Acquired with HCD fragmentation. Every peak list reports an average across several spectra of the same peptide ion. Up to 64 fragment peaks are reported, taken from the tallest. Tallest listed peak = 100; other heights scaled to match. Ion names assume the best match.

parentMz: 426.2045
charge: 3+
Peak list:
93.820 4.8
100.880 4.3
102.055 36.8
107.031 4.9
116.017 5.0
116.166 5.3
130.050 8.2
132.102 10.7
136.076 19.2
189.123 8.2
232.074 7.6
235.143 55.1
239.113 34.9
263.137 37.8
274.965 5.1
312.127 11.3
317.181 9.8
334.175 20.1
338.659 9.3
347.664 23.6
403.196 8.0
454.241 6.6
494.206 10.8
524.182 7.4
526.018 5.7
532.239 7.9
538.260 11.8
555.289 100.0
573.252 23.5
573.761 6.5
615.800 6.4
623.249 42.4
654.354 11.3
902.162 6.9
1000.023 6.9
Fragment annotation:
mz,ion
132.102,y1
189.123,y2
317.181,y3
454.241,y4
555.289,y5
654.354,y6
263.137,b2
334.175,b3
494.206,b4
623.249,b5
573.252,b10++
538.260,y5-NH3
235.143,a2
232.074,AC[+57.0215] internal
239.113,TH internal
524.182,YAC[+57.0215]E internal
102.055,immonium E
136.076,immonium Y
573.761,b10++ M+1
Assignment: VYAC[+57.0215]EVTHQGL (99%)
Order not shown by the fragments: V1-Y2